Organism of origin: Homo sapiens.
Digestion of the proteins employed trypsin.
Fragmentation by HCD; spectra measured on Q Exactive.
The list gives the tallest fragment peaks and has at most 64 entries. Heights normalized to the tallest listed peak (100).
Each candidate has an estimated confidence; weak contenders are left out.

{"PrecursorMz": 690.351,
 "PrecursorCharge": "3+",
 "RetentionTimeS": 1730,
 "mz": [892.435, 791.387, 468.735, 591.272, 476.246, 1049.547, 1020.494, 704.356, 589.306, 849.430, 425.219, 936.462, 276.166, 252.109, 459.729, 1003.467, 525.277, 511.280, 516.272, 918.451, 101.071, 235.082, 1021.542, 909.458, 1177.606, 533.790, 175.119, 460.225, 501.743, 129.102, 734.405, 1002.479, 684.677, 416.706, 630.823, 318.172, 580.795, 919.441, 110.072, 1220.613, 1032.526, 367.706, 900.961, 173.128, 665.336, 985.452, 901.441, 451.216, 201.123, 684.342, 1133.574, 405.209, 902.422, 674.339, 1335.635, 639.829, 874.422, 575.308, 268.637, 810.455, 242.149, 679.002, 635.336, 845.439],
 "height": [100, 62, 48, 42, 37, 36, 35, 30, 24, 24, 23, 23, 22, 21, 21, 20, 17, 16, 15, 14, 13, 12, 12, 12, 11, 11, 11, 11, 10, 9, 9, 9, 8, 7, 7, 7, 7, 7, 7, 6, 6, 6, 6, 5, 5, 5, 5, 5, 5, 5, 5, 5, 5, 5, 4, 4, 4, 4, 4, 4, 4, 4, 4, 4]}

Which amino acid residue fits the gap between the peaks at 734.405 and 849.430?
Taking the difference yields 115.025, in agreement with aspartate (D), residue mass 115.027.

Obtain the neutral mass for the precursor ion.
A neutral mass of 2068.031 Da follows from (m/z − 1.00728) × 3.

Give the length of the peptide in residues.
It has 18 residues.

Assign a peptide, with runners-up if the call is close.
NHQRVVDSLQTSLDAETR
Estimated probability: 99%

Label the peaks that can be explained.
{"175.119": "y_1 +R", "276.166": "y_2 +T", "405.209": "y_3 +E", "476.246": "y_4 +A", "591.272": "y_5 +D", "704.356": "y_6 +L", "791.387": "y_7 +S", "892.435": "y_8 +T", "1020.494": "y_9 +Q", "1133.574": "y_10 +L", "1220.613": "y_11 +S", "1335.635": "y_12 +D", "845.439": "y_15^2+ +RVV", "252.109": "b_2 +NH", "268.637": "b_4^2+ +QR", "635.336": "b_5 +V", "318.172": "b_5^2+", "734.405": "b_6 +V", "367.706": "b_6^2+", "849.430": "b_7 +D", "425.219": "b_7^2+", "936.462": "b_8 +S", "468.735": "b_8^2+", "1049.547": "b_9 +L", "525.277": "b_9^2+", "1177.606": "b_10 +Q", "589.306": "b_10^2+", "639.829": "b_11^2+ +T", "874.422": "y_8-H2O", "1002.479": "y_9-H2O", "1003.467": "y_9-NH3", "501.743": "y_9-H2O^2+", "900.961": "y_16-NH3^2+", "235.082": "b_2-NH3", "416.706": "b_7-NH3^2+", "918.451": "b_8-H2O", "919.441": "b_8-NH3", "459.729": "b_8-H2O^2+", "460.225": "b_8-NH3^2+", "1032.526": "b_9-NH3", "516.272": "b_9-H2O^2+", "580.795": "b_10-NH3^2+", "630.823": "b_11-H2O^2+", "674.339": "b_12-H2O^2+", "684.342": "parent-H2O^3+", "684.677": "parent-NH3^3+", "173.128": "int(SL-CO)", "201.123": "int(SL)", "242.149": "int(LQ)", "101.071": "Imm-Q", "110.072": "Imm-H"}

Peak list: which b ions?
b2, b4, b5, b6, b7, b8, b9, b10 and b11.